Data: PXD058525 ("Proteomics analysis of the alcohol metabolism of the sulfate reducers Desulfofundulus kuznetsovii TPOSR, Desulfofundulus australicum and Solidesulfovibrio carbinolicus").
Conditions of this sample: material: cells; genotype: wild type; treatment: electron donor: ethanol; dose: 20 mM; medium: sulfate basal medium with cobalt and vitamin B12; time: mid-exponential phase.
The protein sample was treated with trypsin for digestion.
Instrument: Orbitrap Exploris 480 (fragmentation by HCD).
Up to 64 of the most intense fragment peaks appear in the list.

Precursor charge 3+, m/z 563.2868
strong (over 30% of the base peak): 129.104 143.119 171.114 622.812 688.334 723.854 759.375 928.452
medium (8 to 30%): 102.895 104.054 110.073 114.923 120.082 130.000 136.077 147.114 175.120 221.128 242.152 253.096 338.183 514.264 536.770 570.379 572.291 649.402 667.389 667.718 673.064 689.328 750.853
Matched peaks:
| m/z | ion |
|---|---|
| 175.120 | y1 |
| 536.770 | y9^2 |
| 572.291 | y10^2 |
| 622.812 | y11^2 |
| 688.334 | y12^2 |
| 723.854 | y13^2 |
| 759.375 | y14^2 |
| 171.114 | b2 |
| 242.152 | b3 |
| 750.853 | y14-NH3^2 |
| 143.119 | a2 |
| 104.054 | imm M |
| 110.073 | imm H |
| 120.082 | imm F |
Best match: AVAAMTAGGHLDDRFR [90%]
Modified residues: none
Calculated monoisotopic mass: 1686.8260 Da
Precursor error: +7.4 ppm
Cleavages seen: 7 of 15
Source protein: Glutamate dehydrogenase (C3Y92_09765, A0A4P6HLM4)
Position in protein: 136-151
Order not shown by the fragments: A1-V2, G8-F15